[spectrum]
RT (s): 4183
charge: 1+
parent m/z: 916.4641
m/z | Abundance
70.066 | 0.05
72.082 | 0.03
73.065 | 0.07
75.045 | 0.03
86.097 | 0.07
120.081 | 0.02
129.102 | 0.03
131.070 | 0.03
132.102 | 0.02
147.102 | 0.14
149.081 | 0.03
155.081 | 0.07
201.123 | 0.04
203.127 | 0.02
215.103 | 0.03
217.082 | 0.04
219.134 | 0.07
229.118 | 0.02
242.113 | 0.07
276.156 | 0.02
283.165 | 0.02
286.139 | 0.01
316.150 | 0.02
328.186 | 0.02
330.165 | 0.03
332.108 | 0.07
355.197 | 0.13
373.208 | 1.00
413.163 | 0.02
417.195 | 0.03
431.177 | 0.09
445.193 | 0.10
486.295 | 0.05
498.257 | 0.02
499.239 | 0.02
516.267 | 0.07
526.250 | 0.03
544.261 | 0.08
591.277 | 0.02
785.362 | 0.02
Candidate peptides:
* VDTDLPGSL (confidence 99%)
Modified residues: none
Chemical formula: C39H65N9O16
Calculated mass: 915.4549 Da
Precursor error: +2.1 ppm
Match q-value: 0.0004
Source protein: Jupiter microtubule associated homolog 1 (JPT1, Q9UK76)
Location: 108-116
Protein's organism: Homo sapiens
Labelled peaks: y1 (132.102) | y2 (219.134) | y3 (276.156) | y4 (373.208) | y5 (486.295) | b2 (215.103) | b3 (316.150) | b4 (431.177) | b5 (544.261) | b8 (785.362) | y2-H2O (201.123) | y4-H2O (355.197) | b4-H2O (413.163) | b5-H2O (526.250) | a5 (516.267) | internal-PG (155.081) | internal-DT (217.082) | internal-DL (229.118) | internal-PGS (242.113) | internal-TDL (330.165) | internal-DTD (332.108) | internal-DTDL (445.193) | imm(P) (70.066) | imm(V) (72.082) | imm(L/I) (86.097)

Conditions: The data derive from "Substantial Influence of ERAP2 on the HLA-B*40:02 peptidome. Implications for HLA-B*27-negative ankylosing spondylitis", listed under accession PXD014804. The sample comes from Homo sapiens. The sample: strain: HMy2.C1R transfected with HLA-B*40:02; material: B lymphoblastoid cells; extract: HLA class I-bound peptides (W6/32 immunoaffinity, acid elution). No protease was used to prepare these peptides. Fragmentation was carried out by HCD, with Q Exactive as the instrument.